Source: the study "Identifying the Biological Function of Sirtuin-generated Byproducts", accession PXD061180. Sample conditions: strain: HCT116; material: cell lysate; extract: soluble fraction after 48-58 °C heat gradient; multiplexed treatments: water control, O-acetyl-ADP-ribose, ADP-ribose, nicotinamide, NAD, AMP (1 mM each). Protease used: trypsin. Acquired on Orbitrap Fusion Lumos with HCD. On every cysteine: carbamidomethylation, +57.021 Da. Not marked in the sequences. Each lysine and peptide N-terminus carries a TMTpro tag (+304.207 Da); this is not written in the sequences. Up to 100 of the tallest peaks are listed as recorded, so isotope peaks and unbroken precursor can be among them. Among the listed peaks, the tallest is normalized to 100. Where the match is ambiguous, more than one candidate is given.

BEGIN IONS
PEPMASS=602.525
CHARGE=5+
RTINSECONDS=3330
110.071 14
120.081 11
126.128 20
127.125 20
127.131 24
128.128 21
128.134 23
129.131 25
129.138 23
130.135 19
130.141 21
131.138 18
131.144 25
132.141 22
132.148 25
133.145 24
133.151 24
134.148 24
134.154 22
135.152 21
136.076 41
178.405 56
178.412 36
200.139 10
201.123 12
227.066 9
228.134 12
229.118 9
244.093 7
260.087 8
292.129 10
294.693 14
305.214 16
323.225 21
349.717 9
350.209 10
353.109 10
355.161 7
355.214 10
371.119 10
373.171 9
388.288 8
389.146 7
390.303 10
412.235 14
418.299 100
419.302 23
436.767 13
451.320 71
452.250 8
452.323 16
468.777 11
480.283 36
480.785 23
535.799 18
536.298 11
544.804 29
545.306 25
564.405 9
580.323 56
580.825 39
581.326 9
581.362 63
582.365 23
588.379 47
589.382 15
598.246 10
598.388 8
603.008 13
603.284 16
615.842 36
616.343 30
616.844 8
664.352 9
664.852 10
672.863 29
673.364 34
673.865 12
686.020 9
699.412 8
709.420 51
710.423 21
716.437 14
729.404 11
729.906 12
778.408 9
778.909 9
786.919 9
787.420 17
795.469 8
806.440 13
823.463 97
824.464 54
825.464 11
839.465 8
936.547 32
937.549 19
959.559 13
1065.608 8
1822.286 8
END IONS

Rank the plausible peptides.
IYQNIQDGSLDLNAAESGVQHK [secure, 99%]

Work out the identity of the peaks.
Imm-H = 110.071, reporter = 126.128, reporter = 127.125, reporter = 127.131, reporter = 128.128, reporter = 128.134, reporter = 129.131, reporter = 129.138, reporter = 130.135, reporter = 130.141, reporter = 131.138, reporter = 131.144, reporter = 132.141, reporter = 132.148, reporter = 133.145, reporter = 133.151, reporter = 134.148, reporter = 134.154, reporter = 135.152, Imm-Y = 136.076, int(NI-28) = 200.139, int(SL) = 201.123, int(NI) = 228.134, int(LD) = 229.118, int(QD) = 244.093, int(DGS) = 260.087, int(YQ) = 292.129, y2(2+) = 294.693, cleaved tag = 305.214, y3-17(2+) = 350.209, int(DGSL) = 373.171, a1 = 390.303, b1 = 418.299, b1 isotope = 419.302, y5(2+) = 436.767, y1 = 451.320, y1 isotope = 452.323, y6(2+) = 480.283, y6(2+) isotope = 480.785, y7-18(2+) = 535.799, y7-18(2+) isotope = 536.298, y7(2+) = 544.804, y7(2+) isotope = 545.306, y8(2+) = 580.323, y8(2+) isotope = 580.825, y8(2+) 2nd isotope = 581.326, b2 = 581.362, b2 isotope = 582.365, y2 = 588.379, y2 isotope = 589.382, y9(2+) = 615.842, y9(2+) isotope = 616.343, y9(2+) 2nd isotope = 616.844, y10-17(2+) = 664.352, y10-17(2+) isotope = 664.852, y10(2+) = 672.863, y10(2+) isotope = 673.364, y10(2+) 2nd isotope = 673.865, y3-17 = 699.412, b3 = 709.420, b3 isotope = 710.423, y3 = 716.437, y11(2+) = 729.404, y11(2+) isotope = 729.906, y12-17(2+) = 778.408, y12-17(2+) isotope = 778.909, y12(2+) = 786.919, y12(2+) isotope = 787.420, a4 = 795.469, b4-17 = 806.440, b4 = 823.463, b4 isotope = 824.464, b4 2nd isotope = 825.464, b5 = 936.547, b5 isotope = 937.549, y6 = 959.559

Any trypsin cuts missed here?
Missed sites: 0.

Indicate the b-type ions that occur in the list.
b1, b2, b3, b4 and b5.